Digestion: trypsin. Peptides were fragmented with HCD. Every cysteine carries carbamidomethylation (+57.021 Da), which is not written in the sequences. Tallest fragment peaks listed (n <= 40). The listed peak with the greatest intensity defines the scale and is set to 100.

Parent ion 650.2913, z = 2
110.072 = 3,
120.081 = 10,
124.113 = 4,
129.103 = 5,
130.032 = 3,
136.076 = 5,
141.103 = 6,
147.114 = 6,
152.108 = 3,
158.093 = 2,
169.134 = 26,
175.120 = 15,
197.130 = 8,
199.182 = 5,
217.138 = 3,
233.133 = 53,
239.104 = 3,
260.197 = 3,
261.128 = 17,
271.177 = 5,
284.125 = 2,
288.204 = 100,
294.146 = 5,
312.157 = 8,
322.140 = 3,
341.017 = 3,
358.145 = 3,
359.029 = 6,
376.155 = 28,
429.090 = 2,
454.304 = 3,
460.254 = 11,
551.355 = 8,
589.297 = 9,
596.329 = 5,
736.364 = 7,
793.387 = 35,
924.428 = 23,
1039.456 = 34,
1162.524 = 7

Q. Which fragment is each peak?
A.
ion	m/z
y1	175.120
y2	288.204
y4	460.254
y5	589.297
y6	736.364
y7	793.387
y8	924.428
y9	1039.456
b2	261.128
b3	376.155
y1-17	158.093
y2-17	271.177
b2-64	197.130
b3-64	312.157
b3-18	358.145
a2	233.133
imm. F	120.081

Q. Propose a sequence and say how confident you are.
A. {"M[Oxidation]IDMGFEGDIR": "99%"}

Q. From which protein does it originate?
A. Probable ATP-dependent RNA helicase DDX41 (DDX41, Q9UJV9), residues 349 to 359.

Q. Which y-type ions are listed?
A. y1, y2, y4, y5, y6, y7, y8 and y9.